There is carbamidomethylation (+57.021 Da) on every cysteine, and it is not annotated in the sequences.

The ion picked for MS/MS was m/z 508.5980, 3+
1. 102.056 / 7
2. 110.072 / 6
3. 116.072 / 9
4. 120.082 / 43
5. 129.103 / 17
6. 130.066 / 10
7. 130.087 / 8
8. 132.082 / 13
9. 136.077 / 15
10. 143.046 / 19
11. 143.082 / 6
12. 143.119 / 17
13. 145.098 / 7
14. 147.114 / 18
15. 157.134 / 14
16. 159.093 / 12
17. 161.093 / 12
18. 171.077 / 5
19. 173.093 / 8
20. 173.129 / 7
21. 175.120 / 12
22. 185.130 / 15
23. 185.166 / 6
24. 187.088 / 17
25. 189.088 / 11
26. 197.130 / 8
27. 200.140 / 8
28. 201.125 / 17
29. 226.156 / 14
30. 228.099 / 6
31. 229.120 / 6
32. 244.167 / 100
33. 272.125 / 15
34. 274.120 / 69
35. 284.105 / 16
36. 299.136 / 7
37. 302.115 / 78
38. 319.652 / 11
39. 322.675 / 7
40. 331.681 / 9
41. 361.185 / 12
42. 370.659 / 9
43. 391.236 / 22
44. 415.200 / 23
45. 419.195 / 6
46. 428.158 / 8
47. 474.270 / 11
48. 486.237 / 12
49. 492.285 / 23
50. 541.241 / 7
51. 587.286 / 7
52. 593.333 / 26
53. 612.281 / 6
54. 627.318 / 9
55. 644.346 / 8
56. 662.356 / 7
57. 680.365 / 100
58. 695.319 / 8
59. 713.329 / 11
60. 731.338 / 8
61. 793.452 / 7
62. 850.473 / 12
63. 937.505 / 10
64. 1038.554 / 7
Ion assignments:
147.114 y1 +K
244.167 y2 +P
391.236 y3 +F
492.285 y4 +T
593.333 y5 +T
680.365 y6 +S
793.452 y7 +I
850.473 y8 +G
937.505 y9 +S
1038.554 y10 +T
302.115 b2 +DW
415.200 b3 +I
486.237 b4 +A
587.286 b5 +T
731.338 b7 +SG
129.103 y1-18
130.087 y1-17
226.156 y2-18
474.270 y4-18
662.356 y6-18
331.681 y6-18^2
284.105 b2-18
713.329 b7-18
274.120 a2
145.098 internal-AT-28
157.134 internal-IA-28
161.093 internal-TS-28
171.077 internal-TS-18
173.093 internal-AT
173.129 internal-IS-28
185.130 internal-IA
189.088 internal-TS
201.125 internal-IS
120.082 immonium F
159.093 immonium W
Plausible peptides:
1. DWIATSGISTTFPK, 0.99
Calculated monoisotopic mass: 1522.7668 Da
Error: +3.5 ppm
Explained intensity: 74%
Backbone bonds with an ion: 12 of 13
Measured neutral mass: 1522.772 Da

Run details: The sample originates from Homo sapiens. Conditions of this sample: material: saliva; clinical group: healthy; fraction: 6. The digestion used trypsin. The experiment used HCD for fragmentation.